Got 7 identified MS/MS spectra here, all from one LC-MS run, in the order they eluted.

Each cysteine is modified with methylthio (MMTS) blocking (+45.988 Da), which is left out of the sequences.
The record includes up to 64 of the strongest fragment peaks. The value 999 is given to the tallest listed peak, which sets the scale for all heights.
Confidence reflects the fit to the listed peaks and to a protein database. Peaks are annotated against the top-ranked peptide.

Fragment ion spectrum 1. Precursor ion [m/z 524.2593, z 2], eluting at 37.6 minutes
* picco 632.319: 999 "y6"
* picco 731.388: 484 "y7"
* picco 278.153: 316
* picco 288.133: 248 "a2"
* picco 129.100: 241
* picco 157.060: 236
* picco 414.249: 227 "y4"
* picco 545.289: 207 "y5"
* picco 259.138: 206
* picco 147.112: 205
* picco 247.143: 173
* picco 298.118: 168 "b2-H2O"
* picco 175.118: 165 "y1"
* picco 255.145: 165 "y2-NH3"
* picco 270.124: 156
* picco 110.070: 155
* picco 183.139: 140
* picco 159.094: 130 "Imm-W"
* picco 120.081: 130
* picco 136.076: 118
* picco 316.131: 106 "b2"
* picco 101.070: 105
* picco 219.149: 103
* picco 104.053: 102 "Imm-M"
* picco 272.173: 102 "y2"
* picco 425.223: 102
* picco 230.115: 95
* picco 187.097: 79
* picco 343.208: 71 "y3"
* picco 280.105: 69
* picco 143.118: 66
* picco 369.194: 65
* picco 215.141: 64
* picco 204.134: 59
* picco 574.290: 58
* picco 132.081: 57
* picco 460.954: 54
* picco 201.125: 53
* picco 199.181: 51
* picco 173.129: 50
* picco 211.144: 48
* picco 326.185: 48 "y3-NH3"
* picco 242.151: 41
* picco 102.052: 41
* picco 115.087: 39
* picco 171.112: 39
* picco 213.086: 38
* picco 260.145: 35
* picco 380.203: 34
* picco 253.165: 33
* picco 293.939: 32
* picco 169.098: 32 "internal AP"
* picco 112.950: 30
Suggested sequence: EWVSMAAPR isolated at M+1 [99%]
Mods: none | Elemental formula: C46H71N13O13S | Residues the ladder does not order: E1-W2

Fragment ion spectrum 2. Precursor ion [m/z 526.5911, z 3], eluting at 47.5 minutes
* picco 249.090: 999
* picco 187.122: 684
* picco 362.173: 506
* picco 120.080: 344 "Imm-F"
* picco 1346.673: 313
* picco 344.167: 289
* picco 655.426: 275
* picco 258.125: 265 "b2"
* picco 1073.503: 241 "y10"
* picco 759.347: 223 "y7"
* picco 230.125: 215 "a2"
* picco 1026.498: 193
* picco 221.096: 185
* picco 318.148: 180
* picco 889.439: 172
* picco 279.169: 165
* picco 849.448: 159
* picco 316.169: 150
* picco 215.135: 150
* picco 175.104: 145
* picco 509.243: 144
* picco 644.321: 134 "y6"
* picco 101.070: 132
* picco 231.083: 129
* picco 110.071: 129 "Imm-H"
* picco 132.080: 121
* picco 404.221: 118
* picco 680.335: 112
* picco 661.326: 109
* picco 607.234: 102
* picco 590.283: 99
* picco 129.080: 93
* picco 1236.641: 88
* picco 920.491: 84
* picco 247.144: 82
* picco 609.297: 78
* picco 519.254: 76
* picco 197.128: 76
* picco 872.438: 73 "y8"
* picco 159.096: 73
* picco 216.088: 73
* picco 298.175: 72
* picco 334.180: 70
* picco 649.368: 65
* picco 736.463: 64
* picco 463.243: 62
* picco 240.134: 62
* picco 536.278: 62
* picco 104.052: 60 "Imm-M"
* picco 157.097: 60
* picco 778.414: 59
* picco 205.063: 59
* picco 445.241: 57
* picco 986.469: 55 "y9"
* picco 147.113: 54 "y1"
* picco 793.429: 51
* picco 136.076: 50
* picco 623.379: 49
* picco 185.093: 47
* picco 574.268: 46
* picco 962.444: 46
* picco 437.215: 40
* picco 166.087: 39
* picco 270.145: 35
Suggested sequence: AWFVSNIDGTHMAK isolated at M+1 [95%]
Mods: none | Elemental formula: C71H105N19O20S | Residues the ladder does not order: A1-W2, F3-V4, G9-A13

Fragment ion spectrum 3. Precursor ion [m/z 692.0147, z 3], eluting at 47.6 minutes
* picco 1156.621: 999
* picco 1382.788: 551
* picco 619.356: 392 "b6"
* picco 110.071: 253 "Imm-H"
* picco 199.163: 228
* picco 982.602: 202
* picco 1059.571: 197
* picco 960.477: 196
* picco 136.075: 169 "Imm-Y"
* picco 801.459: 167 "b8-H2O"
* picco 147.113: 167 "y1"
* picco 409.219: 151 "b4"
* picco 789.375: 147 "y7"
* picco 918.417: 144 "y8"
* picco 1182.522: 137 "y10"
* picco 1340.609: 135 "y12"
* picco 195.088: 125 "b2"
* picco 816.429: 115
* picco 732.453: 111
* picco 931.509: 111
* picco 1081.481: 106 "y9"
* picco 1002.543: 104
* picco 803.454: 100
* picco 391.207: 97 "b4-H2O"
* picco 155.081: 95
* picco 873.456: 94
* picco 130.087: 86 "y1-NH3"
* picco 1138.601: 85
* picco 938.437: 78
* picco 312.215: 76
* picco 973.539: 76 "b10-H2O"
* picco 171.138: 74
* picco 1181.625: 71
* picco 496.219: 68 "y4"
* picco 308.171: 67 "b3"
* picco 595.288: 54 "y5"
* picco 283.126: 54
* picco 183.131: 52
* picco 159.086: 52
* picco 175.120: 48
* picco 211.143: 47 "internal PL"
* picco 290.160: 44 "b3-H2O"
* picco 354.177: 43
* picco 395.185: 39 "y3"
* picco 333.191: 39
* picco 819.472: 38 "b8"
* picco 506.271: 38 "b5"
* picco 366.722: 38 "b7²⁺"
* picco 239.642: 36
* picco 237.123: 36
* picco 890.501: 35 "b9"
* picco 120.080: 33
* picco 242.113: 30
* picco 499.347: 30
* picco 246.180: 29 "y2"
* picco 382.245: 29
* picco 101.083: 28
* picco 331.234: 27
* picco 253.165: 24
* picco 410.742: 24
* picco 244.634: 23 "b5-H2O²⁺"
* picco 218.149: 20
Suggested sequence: HGITPLLSATYEGHVTCVK isolated at M+2 [99%]
Mods: only the fixed ones | Elemental formula: C91H146N24O27S2 | Residues the ladder does not order: H1-G2, G13-H14

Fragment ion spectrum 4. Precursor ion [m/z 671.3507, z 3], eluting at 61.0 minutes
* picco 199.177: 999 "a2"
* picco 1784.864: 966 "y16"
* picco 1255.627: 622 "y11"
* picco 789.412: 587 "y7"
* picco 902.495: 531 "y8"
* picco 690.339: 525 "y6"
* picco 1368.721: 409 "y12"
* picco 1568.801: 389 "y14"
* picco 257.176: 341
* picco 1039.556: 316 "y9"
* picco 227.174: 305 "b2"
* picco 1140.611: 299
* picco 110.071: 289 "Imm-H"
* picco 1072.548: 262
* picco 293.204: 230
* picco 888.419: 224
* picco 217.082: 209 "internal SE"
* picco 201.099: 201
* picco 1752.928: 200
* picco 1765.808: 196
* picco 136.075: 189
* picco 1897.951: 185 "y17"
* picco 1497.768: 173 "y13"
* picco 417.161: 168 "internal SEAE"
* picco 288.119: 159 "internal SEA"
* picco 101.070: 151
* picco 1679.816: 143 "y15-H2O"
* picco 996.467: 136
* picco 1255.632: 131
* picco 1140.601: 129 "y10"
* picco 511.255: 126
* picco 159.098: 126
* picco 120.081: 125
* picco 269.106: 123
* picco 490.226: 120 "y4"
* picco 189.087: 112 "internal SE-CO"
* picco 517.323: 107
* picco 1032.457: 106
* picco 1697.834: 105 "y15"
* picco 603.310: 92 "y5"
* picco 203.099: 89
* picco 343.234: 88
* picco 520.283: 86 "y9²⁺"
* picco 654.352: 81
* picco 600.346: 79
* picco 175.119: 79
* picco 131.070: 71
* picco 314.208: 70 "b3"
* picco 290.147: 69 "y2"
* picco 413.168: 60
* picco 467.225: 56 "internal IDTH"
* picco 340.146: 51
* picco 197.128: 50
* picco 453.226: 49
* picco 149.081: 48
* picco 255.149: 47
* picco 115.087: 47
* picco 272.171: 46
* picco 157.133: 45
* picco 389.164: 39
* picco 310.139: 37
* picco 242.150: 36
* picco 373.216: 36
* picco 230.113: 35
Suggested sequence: ILSEAEIDTHLVSLAERD isolated at M+1 [99%]
Mods: none | Elemental formula: C86H143N23O32 | Residues the ladder does not order: A15-E16, R17-D18

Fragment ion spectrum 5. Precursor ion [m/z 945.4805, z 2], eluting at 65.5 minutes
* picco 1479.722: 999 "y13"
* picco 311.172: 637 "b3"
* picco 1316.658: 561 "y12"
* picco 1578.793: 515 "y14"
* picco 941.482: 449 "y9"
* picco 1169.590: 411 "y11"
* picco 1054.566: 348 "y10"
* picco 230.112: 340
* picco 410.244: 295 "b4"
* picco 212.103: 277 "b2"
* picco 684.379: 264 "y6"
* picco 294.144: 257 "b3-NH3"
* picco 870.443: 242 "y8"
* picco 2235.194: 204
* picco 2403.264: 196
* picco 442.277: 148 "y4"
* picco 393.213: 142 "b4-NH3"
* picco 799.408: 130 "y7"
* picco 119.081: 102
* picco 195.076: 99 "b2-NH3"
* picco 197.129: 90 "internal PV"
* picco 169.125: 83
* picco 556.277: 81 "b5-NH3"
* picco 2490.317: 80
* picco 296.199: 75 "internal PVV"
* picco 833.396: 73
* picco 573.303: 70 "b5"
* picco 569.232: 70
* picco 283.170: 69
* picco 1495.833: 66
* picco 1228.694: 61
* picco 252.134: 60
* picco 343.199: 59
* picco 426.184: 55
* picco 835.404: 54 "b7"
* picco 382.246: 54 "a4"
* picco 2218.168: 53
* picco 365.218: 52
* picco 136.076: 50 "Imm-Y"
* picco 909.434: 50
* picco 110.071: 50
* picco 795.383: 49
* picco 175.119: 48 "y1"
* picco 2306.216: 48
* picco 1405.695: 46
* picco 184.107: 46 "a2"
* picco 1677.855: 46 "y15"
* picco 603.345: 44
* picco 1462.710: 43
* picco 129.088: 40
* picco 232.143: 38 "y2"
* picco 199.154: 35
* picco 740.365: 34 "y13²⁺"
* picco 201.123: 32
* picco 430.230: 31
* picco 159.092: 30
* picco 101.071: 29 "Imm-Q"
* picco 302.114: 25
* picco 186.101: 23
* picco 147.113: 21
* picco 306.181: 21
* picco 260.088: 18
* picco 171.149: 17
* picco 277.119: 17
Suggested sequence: NPVVYFDIAADNQPLGR isolated at M+1 [99%]
Mods: none | Elemental formula: C85H129N23O26 | Residues the ladder does not order: N1-P2, N12-Q13, P14-L15

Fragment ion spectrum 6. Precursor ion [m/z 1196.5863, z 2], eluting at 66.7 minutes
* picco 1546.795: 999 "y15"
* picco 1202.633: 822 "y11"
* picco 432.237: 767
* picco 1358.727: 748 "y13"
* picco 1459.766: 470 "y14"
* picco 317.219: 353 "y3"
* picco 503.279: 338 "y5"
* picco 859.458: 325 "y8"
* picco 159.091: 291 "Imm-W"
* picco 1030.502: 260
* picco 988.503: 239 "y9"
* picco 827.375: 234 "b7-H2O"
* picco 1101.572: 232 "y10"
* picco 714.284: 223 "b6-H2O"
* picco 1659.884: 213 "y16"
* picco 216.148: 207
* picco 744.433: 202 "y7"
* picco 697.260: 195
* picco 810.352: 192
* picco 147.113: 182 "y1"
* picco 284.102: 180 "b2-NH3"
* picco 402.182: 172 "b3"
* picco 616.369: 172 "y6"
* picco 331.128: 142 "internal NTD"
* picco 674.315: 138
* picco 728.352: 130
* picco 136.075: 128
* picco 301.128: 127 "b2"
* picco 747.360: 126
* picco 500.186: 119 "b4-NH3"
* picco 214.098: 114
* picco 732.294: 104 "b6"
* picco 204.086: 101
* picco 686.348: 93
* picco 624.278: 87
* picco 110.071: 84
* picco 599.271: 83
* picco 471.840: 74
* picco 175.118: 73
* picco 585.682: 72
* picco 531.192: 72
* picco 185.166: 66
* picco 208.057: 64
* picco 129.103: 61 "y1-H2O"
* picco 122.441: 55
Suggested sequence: WNTDNTLSTGVTLEDQLADGLK isolated at M+1 [99%]
Mods: none | Elemental formula: C102H163N27O39 | Residues the ladder does not order: W1-N2, D4-T6, G10-V11, A18-D19, G20-L21

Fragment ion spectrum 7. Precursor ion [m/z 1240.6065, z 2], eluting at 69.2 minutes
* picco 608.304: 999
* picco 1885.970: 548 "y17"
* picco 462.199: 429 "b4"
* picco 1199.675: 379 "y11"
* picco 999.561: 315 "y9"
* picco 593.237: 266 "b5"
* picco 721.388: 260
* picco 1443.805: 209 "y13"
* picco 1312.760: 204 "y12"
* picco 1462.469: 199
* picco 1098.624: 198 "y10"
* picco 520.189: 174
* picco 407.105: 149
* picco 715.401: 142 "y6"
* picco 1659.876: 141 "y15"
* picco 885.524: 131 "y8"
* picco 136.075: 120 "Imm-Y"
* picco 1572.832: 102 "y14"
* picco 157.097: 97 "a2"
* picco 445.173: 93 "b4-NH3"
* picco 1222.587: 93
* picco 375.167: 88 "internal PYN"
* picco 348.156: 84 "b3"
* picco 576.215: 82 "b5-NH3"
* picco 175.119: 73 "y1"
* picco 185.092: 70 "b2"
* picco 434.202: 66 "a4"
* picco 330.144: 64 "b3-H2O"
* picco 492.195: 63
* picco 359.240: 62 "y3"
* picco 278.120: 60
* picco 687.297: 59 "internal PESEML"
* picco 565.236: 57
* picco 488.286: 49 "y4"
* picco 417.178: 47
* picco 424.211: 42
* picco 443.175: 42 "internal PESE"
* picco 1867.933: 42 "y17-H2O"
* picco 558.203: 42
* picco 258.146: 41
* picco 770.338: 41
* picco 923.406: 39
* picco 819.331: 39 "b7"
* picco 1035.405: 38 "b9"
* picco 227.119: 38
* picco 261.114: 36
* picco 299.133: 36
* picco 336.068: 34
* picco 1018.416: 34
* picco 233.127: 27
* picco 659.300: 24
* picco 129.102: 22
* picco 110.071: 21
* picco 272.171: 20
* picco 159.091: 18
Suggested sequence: SPYNMPESEMLTVNGIQVEAIR isolated at M+2 [99%]
Mods: none | Elemental formula: C106H172N28O36S2 | Residues the ladder does not order: S1-P2, P6-E7, G15-I16, Q17-V18, A20-I21

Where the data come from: organism=Acipenser baerii. Comparative proteomic study of eggs and ovarian fluid collected from the same five hormonally stimulated Siberian sturgeon females in the spawning season. The aim was to characterise the protein composition of both materials and identify differentially abundant proteins and their functions. For digestion, trypsin was used. Instrument | Orbitrap Exploris 480.